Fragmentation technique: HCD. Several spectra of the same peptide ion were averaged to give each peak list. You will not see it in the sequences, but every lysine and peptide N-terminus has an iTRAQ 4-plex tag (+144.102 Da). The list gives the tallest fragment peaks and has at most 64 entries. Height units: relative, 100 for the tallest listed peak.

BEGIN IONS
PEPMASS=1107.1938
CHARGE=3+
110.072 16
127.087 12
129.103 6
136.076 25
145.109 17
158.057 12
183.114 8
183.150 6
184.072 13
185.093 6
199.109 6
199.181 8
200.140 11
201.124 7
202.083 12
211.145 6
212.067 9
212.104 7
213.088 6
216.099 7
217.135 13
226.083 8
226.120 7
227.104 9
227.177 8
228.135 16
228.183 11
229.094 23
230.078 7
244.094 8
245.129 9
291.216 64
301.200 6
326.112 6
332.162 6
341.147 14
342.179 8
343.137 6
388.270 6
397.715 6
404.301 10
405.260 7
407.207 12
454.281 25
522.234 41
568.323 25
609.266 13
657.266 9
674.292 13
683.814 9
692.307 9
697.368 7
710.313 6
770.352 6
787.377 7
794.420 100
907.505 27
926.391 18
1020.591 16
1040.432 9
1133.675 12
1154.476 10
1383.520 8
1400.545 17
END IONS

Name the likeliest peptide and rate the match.
FDDSTTDNNMDPFSNNNIIILPENYK
Est. probability: 0.99
Runners-up: none in contention

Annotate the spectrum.
291.22: y1, 454.28: y2, 568.32: y3, 697.37: y4, 794.42: y5, 397.72: y5^2, 907.51: y6, 1020.59: y7, 1133.68: y8, 407.21: b2, 522.23: b3, 609.27: b4, 710.31: b5, 926.39: b7, 1040.43: b8, 1154.48: b9, 1400.55: b11, 692.31: b5-18, 1383.52: b11-17, 183.15: int(LP-28), 184.07: int(SN-18), 185.09: int(DP-28), 199.11: int(PE-28), 199.18: int(II-28), 200.14: int(NI-28), 202.08: int(SN), 211.15: int(LP), 213.09: int(DP), 216.10: int(EN-28), 217.14: int(PF-28), 226.08: int(EN-18), 227.10: int(PE), 227.18: int(II), 228.14: int(NI), 229.09: int(NN), 230.08: int(DN), 244.09: int(EN), 245.13: int(PF), 332.16: int(PFS), 341.15: int(PEN), 342.18: int(NNI), 343.14: int(NNN), 674.29: int(PFSNNN), 136.08: imm. Y, 145.11: whole tag

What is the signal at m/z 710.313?
m/z 710.313 is identified as b5, representing the first 5 residues (FDDST), charge 1+.

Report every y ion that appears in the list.
y1, y2, y3, y4, y5, y6, y7 and y8.

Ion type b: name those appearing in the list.
b2, b3, b4, b5, b7, b8, b9 and b11.